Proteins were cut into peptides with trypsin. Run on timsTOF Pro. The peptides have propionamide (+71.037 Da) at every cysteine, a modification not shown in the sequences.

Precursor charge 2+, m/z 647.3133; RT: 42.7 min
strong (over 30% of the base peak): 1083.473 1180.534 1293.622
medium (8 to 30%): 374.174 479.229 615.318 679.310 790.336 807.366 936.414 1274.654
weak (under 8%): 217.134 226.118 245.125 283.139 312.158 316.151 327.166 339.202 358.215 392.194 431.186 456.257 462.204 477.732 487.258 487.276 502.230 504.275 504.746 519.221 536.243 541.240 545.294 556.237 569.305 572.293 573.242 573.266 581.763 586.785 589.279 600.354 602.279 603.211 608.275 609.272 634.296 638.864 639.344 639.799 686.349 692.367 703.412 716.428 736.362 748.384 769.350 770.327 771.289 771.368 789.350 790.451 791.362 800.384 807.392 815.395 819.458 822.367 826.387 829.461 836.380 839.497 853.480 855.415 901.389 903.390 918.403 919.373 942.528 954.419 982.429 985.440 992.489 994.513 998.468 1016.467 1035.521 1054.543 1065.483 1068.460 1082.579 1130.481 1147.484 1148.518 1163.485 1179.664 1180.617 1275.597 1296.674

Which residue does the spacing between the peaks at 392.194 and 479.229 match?
The spacing of 87.035 matches serine (S), whose residue mass is 87.032.

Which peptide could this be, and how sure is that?
1. LPFEQAESNMK (99%)

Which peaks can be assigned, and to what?
1180.534 -> y10+; 1293.622 -> precursor+; 1083.473 -> y9+; 936.414 -> y8+; 807.366 -> y7+; 679.310 -> y6+; 479.229 -> y4+; 615.318 -> b5+; 790.336 -> y7-NH3+; 374.174 -> int PFE; 789.350 -> y7-H2O+; 502.230 -> int PFEQ; 918.403 -> y8-H2O+; 358.215 -> b3+; 608.275 -> y5+; 686.349 -> b6+; 581.763 -> y10-H2O++; 573.266 -> int PFEQA; 998.468 -> b9-H2O+; 815.395 -> b7+; 1065.483 -> y9-H2O+; 487.258 -> b4+; 462.204 -> y4-NH3+; 392.194 -> y3+; 1016.467 -> b9+; 1163.485 -> y10-NH3+; 1130.481 -> b10-NH3+; 919.373 -> y8-NH3+

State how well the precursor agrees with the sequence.
The theoretical m/z is 647.3108, which gives an error of +3.8 ppm.